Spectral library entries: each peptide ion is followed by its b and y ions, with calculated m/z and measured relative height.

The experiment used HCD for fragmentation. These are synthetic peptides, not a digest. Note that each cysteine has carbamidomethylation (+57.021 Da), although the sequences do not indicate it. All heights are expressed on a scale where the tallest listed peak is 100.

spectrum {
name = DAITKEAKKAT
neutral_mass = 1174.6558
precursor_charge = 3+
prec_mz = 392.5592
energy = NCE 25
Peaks
mass=120.066;height=5 "y1",
mass=187.071;height=21 "b2",
mass=191.103;height=3 "y2",
mass=259.668;height=15 "y5++",
mass=300.155;height=3 "b3",
mass=319.198;height=4 "y3",
mass=388.237;height=16 "y7++",
mass=401.203;height=2 "b4",
mass=438.761;height=74 "y8++",
mass=493.287;height=3 "b9++",
mass=495.303;height=100 "y9++",
mass=518.330;height=4 "y5",
mass=528.806;height=3 "b10++",
mass=529.298;height=4 "b5",
mass=530.822;height=10 "y10++",
mass=647.372;height=9 "y6",
mass=658.341;height=3 "b6",
mass=775.467;height=5 "y7",
mass=876.515;height=2 "y8"
}

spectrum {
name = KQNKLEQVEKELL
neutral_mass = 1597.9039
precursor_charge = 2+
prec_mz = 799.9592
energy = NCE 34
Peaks
mass=132.102;height=17 "y1",
mass=245.186;height=20 "y2",
mass=257.161;height=20 "b2",
mass=371.204;height=24 "b3",
mass=435.246;height=3 "b7++",
mass=484.780;height=5 "b8++",
mass=499.299;height=29 "b4",
mass=502.324;height=29 "y4",
mass=549.301;height=15 "b9++",
mass=612.383;height=22 "b5",
mass=613.349;height=41 "b10++",
mass=631.366;height=14 "y5",
mass=677.870;height=100 "b11++",
mass=734.412;height=59 "b12++",
mass=741.425;height=27 "b6",
mass=869.484;height=29 "b7",
mass=968.552;height=44 "b8",
mass=987.536;height=8 "y8",
mass=1097.595;height=51 "b9",
mass=1100.620;height=7 "y9",
mass=1225.690;height=12 "b10",
mass=1228.715;height=5 "y10",
mass=1342.758;height=10 "y11",
mass=1354.733;height=5 "b11"
}

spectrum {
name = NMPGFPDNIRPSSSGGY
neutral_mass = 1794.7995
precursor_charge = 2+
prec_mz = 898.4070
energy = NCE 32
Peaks
mass=182.081;height=5 "y1",
mass=239.103;height=3 "y2",
mass=246.091;height=9 "b2",
mass=296.124;height=1 "y3",
mass=343.143;height=3 "b3",
mass=400.165;height=2 "b4",
mass=470.188;height=1 "y5",
mass=547.233;height=4 "b5",
mass=625.294;height=18 "y12++",
mass=654.273;height=13 "y7",
mass=698.828;height=10 "y13++",
mass=775.865;height=48 "y15++",
mass=810.374;height=12 "y8",
mass=841.386;height=2 "y16++",
mass=923.458;height=4 "y9",
mass=1037.501;height=19 "y10",
mass=1142.541;height=2 "b10",
mass=1152.528;height=7 "y11",
mass=1249.581;height=100 "y12",
mass=1396.649;height=6 "y13",
mass=1453.671;height=12 "y14",
mass=1550.723;height=25 "y15"
}

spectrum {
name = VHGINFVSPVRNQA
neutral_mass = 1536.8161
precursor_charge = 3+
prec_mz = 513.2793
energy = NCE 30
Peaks
mass=237.135;height=10 "b2",
mass=261.145;height=1 "b5++",
mass=294.156;height=5 "b3",
mass=332.156;height=1 "y3",
mass=334.679;height=7 "b6++",
mass=342.693;height=28 "y6++",
mass=384.214;height=3 "b7++",
mass=386.209;height=10 "y7++",
mass=407.240;height=4 "b4",
mass=427.730;height=9 "b8++",
mass=476.256;height=2 "b9++",
mass=488.258;height=6 "y4",
mass=509.277;height=2 "y9++",
mass=521.283;height=23 "b5",
mass=587.326;height=8 "y5",
mass=622.841;height=15 "y11++",
mass=668.352;height=96 "b6",
mass=684.379;height=68 "y6",
mass=767.420;height=11 "b7",
mass=771.411;height=100 "y7",
mass=854.452;height=3 "b8",
mass=870.479;height=3 "y8"
}

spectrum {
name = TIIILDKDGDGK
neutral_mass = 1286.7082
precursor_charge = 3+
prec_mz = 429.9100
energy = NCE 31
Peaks
mass=147.113;height=16 "y1",
mass=204.134;height=43 "y2",
mass=215.139;height=37 "b2",
mass=319.161;height=3 "y3",
mass=328.223;height=4 "b3",
mass=367.669;height=6 "y7++",
mass=376.183;height=18 "y4",
mass=424.211;height=29 "y8++",
mass=480.753;height=33 "y9++",
mass=491.210;height=20 "y5",
mass=537.295;height=27 "y10++",
mass=593.838;height=2 "y11++",
mass=619.305;height=27 "y6",
mass=734.332;height=52 "y7",
mass=847.416;height=100 "y8",
mass=960.500;height=19 "y9"
}

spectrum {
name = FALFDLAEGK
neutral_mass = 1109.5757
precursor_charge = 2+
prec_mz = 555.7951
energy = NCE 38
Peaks
mass=147.113;height=7 "y1",
mass=204.134;height=45 "y2",
mass=219.113;height=100 "b2",
mass=332.197;height=9 "b3",
mass=333.177;height=35 "y3",
mass=404.214;height=44 "y4",
mass=517.298;height=36 "y5",
mass=632.325;height=46 "y6",
mass=779.393;height=57 "y7",
mass=892.477;height=31 "y8",
mass=963.515;height=13 "y9"
}

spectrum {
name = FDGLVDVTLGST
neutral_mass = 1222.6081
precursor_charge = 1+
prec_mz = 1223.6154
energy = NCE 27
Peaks
mass=263.103;height=3 "b2",
mass=264.119;height=2 "y3",
mass=320.124;height=18 "b3",
mass=377.203;height=9 "y4",
mass=433.208;height=34 "b4",
mass=478.251;height=13 "y5",
mass=532.277;height=35 "b5",
mass=577.319;height=8 "y6",
mass=647.304;height=100 "b6",
mass=692.346;height=7 "y7",
mass=746.372;height=71 "b7",
mass=847.420;height=49 "b8",
mass=960.504;height=37 "b9",
mass=1017.525;height=28 "b10",
mass=1076.547;height=3 "y11",
mass=1104.557;height=17 "b11"
}

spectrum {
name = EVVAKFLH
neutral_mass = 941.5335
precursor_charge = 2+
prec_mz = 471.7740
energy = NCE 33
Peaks
mass=156.077;height=100 "y1",
mass=229.118;height=45 "b2",
mass=269.161;height=35 "y2",
mass=272.666;height=7 "y4++",
mass=308.184;height=11 "y5++",
mass=328.187;height=8 "b3",
mass=357.719;height=26 "y6++",
mass=399.224;height=10 "b4",
mass=407.253;height=9 "y7++",
mass=416.229;height=33 "y3",
mass=527.319;height=10 "b5",
mass=544.324;height=31 "y4",
mass=615.361;height=63 "y5",
mass=674.387;height=6 "b6",
mass=714.430;height=46 "y6",
mass=787.471;height=4 "b7"
}

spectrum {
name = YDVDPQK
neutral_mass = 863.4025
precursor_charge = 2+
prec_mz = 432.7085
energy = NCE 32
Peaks
mass=147.113;height=4 "y1",
mass=244.129;height=3 "y4++",
mass=275.171;height=5 "y2",
mass=279.098;height=24 "b2",
mass=372.224;height=100 "y3",
mass=378.166;height=1 "b3",
mass=487.251;height=13 "y4",
mass=493.193;height=3 "b4",
mass=586.320;height=20 "y5",
mass=701.346;height=36 "y6"
}

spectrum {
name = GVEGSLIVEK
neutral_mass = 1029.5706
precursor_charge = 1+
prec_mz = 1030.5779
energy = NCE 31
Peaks
mass=276.155;height=39 "y2",
mass=375.224;height=78 "y3",
mass=430.193;height=54 "b5",
mass=488.308;height=91 "y4",
mass=543.277;height=100 "b6",
mass=601.392;height=41 "y5",
mass=656.361;height=77 "b7",
mass=745.445;height=48 "y7",
mass=755.430;height=53 "b8",
mass=874.488;height=41 "y8"
}